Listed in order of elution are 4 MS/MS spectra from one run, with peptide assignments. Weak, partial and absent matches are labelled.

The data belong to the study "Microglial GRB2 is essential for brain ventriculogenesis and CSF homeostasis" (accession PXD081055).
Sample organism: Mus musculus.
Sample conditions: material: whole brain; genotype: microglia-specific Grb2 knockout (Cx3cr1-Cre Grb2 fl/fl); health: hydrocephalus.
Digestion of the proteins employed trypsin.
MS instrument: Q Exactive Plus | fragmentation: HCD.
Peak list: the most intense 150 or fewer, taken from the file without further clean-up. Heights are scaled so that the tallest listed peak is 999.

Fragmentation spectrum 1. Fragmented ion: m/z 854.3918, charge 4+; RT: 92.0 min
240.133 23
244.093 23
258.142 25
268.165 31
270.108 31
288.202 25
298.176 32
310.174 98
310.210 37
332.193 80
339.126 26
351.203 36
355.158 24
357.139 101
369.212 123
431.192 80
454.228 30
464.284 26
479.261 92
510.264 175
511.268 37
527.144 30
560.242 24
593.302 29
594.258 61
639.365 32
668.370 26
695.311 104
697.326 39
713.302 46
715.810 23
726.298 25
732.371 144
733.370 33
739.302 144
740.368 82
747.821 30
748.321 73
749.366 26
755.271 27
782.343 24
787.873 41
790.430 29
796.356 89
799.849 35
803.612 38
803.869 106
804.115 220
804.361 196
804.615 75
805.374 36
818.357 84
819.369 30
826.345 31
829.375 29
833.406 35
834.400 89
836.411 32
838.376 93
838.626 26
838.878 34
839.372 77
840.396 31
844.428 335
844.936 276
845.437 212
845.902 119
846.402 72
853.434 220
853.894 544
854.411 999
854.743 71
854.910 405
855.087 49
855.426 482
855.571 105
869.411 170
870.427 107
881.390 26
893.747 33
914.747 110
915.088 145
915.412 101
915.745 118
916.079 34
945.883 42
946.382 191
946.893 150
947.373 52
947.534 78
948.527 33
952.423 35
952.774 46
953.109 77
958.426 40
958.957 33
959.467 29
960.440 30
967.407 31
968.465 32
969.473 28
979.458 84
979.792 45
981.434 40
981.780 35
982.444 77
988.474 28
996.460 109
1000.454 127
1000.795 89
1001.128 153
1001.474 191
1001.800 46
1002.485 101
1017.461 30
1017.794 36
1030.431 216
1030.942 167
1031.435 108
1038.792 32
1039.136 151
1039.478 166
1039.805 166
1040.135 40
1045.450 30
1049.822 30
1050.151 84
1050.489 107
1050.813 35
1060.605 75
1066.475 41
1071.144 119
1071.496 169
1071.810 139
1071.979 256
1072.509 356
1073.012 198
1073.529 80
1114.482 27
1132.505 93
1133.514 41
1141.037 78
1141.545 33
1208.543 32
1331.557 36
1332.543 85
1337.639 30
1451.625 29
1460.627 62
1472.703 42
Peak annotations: 594.258 = y5; 695.311 = y6; 787.873 = y14^2; 803.612 = y29^4; 803.869 = y29^4 iso1; 804.115 = y29^4 iso2; 804.361 = y29^4 iso3; 826.345 = y7; 844.428 = y15^2; 844.936 = y15^2 iso1; 845.437 = y15^2 iso2; 914.747 = y24^3; 915.088 = y24^3 iso1; 952.423 = y25^3; 958.957 = y17^2; 959.467 = y17^2 iso1; 981.434 = y26^3; 996.460 = y9; 1000.454 = y27^3; 1000.795 = y27^3 iso1; 1001.128 = y27^3 iso2; 1038.792 = y28^3; 1071.144 = y29^3; 1208.543 = y11
Match: TTPDGSIGEM(ox)EHPENDLRPLPDVAMTGTC(cam)TR as its M+1 isotope
Confidence: moderate
Lower-ranked matches: TTPDGSIGEM(ox)EHPEN(deam)DLRPLPDVAMTGTC(cam)TR (very low)
Protein match: Protocadherin 1 (Pcdh1, F7BJK1)
Species: Mus musculus

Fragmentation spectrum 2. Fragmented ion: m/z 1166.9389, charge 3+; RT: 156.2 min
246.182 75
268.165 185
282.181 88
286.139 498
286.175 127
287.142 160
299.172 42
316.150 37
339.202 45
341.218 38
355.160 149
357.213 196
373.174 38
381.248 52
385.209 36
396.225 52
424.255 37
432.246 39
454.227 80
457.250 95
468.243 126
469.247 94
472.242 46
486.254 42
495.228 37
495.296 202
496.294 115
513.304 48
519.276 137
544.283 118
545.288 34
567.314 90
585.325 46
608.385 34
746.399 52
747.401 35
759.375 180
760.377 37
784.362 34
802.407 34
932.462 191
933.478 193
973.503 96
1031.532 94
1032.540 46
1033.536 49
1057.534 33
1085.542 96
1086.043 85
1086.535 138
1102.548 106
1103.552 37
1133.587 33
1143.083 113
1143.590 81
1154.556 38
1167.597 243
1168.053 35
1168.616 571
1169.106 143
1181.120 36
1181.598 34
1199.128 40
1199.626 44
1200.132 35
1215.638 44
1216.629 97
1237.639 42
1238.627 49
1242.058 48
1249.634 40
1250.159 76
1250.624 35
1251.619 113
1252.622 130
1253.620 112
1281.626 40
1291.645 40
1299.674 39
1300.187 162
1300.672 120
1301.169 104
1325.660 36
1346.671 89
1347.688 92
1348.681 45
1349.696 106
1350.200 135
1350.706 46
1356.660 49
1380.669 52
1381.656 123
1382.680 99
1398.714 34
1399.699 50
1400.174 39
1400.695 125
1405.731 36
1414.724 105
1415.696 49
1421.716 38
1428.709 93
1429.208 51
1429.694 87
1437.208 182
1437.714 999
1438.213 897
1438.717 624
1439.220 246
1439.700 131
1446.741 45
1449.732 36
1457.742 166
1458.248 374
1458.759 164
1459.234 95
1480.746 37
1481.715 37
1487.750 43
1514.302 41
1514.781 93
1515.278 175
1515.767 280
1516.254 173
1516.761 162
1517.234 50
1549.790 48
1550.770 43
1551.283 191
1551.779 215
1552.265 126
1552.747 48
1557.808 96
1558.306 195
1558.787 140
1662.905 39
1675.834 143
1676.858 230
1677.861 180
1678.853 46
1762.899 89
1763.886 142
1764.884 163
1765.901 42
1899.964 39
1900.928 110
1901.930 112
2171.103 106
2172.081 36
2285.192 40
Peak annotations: 246.182 = y2; 286.139 = b3; 287.142 = b3 iso1; 316.150 = int(SEV); 357.213 = y3-18; 373.174 = int(ADVS); 385.209 = b4; 432.246 = y4; 454.227 = b5-18; 472.242 = b5; 519.276 = y5; 567.314 = b6-18; 585.325 = b6; 746.399 = y7; 747.401 = y7 iso1; 932.462 = y9; 1031.532 = y10; 1032.540 = y10 iso1; 1033.536 = y10 iso2; 1057.534 = y20^2; 1102.548 = b11; 1103.552 = b11 iso1; 1133.587 = y22-18^2; 1199.128 = y23^2; 1199.626 = y23^2 iso1; 1200.132 = y23^2 iso2; 1215.638 = b12; 1249.634 = y24^2; 1251.619 = y12; 1252.622 = y12 iso1; 1253.620 = y12 iso2; 1291.645 = y25-17^2; 1300.187 = y25^2; 1349.696 = y26^2; 1350.200 = y26^2 iso1; 1350.706 = y26^2 iso2; 1380.669 = y13; 1405.731 = y27-17^2; 1457.742 = y28^2; 1458.248 = y28^2 iso1; 1458.759 = y28^2 iso2; 1514.302 = y29^2; 1557.808 = y30^2; 1558.306 = y30^2 iso1; 1675.834 = y16; 1676.858 = b33^2; 1762.899 = y17; 1899.964 = y18; 2171.103 = y21
Match: VADVSISEVTTLLGN(deam)VHSPVVEGYVGENISGEVK
Confidence: low
Lower-ranked matches: none

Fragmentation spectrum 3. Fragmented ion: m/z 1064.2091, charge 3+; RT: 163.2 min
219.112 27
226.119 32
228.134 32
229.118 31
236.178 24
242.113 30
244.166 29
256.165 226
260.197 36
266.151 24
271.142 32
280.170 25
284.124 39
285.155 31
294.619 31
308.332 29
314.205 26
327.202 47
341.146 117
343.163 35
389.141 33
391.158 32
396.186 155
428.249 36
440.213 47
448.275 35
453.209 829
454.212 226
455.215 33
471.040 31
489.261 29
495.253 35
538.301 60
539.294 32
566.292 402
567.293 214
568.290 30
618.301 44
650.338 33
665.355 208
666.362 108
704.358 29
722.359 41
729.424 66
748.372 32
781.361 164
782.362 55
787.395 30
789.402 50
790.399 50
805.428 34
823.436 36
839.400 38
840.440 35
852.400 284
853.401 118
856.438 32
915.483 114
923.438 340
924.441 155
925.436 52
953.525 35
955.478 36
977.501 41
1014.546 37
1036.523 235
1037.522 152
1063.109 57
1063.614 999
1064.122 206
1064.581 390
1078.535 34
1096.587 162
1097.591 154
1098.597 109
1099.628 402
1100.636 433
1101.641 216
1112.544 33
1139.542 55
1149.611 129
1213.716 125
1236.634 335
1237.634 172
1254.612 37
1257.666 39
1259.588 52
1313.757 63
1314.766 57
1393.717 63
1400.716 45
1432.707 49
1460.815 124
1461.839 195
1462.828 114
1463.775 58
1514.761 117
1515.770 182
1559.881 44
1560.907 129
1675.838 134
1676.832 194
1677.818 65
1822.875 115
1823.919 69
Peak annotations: 228.134 = int(AGV); 229.118 = int(LD); 256.165 = b3; 284.124 = int(PDA); 314.205 = int(SLL); 327.202 = b4; 341.146 = int(PDAG); 343.163 = int(DAGV); 440.213 = int(PDAGV); 453.209 = y7-18^2; 489.261 = y3; 566.292 = y9-18^2; 618.301 = y4; 781.361 = y5; 782.362 = y5 iso1; 852.400 = y6; 853.401 = y6 iso1; 923.438 = y7; 924.441 = y7 iso1; 925.436 = y7 iso2; 977.501 = b20^2; 1036.523 = y8; 1037.522 = y8 iso1; 1078.535 = y19-18^2; 1149.611 = y9; 1236.634 = y10; 1237.634 = y10 iso1; 1463.775 = y13; 1514.761 = b15; 1515.770 = y28-17^2; 1675.838 = y15; 1676.832 = y15 iso1
Match: AALAGGTTM(ox)ILDHVFPDAGVSLLAAYEQWR as its M+1 isotope
Confidence: high
Lower-ranked matches: none
PTMs: oxidation on M9
Molecular formula: C144H221N37O43S
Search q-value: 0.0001
Protein match: Dihydropyrimidinase-related protein 4 (Dpysl4, O35098)
Species: Mus musculus

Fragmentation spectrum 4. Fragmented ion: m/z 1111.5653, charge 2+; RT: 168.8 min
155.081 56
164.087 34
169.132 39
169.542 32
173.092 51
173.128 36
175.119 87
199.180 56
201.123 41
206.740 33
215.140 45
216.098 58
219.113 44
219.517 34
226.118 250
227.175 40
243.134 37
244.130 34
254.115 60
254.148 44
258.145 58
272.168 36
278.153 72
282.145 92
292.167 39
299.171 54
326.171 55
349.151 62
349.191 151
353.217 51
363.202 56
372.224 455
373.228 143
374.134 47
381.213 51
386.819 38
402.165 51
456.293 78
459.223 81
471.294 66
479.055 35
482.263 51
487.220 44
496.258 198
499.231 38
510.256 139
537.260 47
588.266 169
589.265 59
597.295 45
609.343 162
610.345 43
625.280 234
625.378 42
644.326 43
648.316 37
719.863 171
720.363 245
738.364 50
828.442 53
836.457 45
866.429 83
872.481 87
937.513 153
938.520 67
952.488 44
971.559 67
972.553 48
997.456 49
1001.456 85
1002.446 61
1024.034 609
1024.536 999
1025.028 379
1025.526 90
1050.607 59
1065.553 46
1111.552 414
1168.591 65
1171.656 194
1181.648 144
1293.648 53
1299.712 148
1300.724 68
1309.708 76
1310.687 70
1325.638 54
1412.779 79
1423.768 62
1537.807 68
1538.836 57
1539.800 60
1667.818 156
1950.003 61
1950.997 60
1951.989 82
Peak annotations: 244.130 = a3; 254.115 = b3-18; 278.153 = y2; 282.145 = int(SPP); 349.191 = y3; 381.213 = int(PPSV); 496.258 = y4; 510.256 = int(PPSVE); 537.260 = b6-18; 609.343 = y5; 610.345 = y5 iso1; 625.280 = int(PPSVED); 836.457 = y7; 937.513 = y8; 938.520 = y8 iso1; 1024.034 = y18^2; 1024.536 = y18^2 iso1; 1050.607 = y9; 1181.648 = y10; 1309.708 = y11; 1537.807 = y13; 1950.003 = y17; 1950.997 = y17 iso1; 1951.989 = y17 iso2
Match: SSPPSVEDLQMLTNILFAMK as its M+1 isotope
Confidence: high
Lower-ranked matches: none
PTMs: none
Molecular formula: C98H161N23O31S2
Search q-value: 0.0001
Protein match: Fasciculation and elongation protein zeta-1 (Fez1, Q8K0X8)
Species: Mus musculus